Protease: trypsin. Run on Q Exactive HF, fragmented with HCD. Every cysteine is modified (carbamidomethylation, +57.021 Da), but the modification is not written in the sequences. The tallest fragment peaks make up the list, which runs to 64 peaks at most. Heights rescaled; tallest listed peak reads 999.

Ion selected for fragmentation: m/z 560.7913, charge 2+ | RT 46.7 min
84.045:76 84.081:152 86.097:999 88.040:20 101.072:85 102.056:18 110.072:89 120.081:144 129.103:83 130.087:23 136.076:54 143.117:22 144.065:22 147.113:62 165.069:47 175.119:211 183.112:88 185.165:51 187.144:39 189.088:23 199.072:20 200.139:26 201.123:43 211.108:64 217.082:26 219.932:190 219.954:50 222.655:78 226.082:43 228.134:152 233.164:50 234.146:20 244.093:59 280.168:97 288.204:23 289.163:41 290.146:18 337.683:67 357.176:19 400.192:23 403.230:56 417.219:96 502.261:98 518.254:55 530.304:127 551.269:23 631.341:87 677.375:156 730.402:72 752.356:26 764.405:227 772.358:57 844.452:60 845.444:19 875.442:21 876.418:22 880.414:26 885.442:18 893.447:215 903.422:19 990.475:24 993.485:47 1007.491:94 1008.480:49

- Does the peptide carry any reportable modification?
  No, there is none to report.

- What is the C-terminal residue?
  R, arginine.

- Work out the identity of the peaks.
  imm(E-H2O)	84.045
imm(L/I)	86.097
imm(Q)	101.072
imm(E)	102.056
imm(F)	120.081
y1+	175.119
int(ES-CO)	189.088
int(ES-H2O)	199.072
a2+	200.139
b2-NH3+	211.108
int(ES)	217.082
int(NE-H2O)	226.082
b2+	228.134
int(NE)	244.093
y2+	289.163
b3+	357.176
y3-NH3+	400.192
y3+	417.219
y4+	530.304
y5+	677.375
y6+	764.405
y7-H2O+	875.442
y7-NH3+	876.418
y7+	893.447
y8+	1007.491

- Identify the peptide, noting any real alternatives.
  INESFLQNR
Match probability: 99%

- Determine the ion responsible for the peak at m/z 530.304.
  Ion: y4+. m/z: 530.304. Corresponds to the last 4 residues (LQNR), charge 1+.

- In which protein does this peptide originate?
  Complex III assembly factor LYRM7 (A2VES4), residues 38 to 46 (shared; other genes: 4).

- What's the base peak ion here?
  m/z 86.097 is due to imm(L/I), that is, the immonium ion of leucine or isoleucine.

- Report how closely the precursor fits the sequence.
  Error in ppm: +0.7 (calculated m/z 560.7909).